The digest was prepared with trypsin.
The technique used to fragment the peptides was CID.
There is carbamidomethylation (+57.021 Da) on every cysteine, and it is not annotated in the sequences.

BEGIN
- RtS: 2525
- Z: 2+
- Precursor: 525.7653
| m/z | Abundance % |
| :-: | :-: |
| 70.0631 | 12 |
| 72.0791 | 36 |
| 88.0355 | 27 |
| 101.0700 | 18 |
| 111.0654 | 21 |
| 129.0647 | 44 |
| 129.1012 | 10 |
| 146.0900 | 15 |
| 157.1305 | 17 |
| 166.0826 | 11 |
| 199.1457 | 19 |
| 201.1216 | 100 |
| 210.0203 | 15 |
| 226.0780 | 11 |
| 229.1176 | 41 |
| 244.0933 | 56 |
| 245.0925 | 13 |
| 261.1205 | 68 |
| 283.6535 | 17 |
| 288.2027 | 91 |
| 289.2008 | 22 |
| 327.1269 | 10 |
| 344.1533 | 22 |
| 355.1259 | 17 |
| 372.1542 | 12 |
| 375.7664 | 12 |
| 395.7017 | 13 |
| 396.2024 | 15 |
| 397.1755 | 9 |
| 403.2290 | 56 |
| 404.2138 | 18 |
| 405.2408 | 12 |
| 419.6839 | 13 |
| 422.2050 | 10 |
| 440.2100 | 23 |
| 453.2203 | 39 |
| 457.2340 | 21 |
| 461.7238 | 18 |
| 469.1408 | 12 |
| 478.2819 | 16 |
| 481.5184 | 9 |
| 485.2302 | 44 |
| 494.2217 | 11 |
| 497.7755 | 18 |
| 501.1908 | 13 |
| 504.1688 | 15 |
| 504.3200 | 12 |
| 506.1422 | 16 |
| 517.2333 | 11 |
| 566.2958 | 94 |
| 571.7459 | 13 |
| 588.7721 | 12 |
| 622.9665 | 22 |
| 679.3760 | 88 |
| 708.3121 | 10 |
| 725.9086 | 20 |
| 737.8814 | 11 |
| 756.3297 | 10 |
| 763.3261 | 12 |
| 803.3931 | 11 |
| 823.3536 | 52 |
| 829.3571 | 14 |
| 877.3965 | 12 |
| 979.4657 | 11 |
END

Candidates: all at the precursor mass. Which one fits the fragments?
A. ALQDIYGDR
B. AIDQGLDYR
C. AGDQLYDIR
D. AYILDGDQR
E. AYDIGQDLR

AGDQLYDIR, labeled C. b and y ions matched in the spectrum: 1 for A, 4 for B, 12 for C, 1 for D and 4 for E.

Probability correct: 99%
Assigned peaks: 288.2027 y2 +IR; 403.2290 y3 +D; 566.2958 y4 +Y; 283.6535 y4^2; 679.3760 y5 +L; 404.2138 y6^2 +Q; 979.4657 y8 +GD; 129.0647 b2 +AG; 244.0933 b3 +D; 372.1542 b4 +Q; 485.2302 b5 +L; 763.3261 b7 +YD; 395.7017 y6-17^2; 453.2203 y7-17^2; 226.0780 b3-18; 355.1259 b4-17; 101.0700 a2; 344.1533 a4; 201.1216 internal-DI-28; 229.1176 internal-DI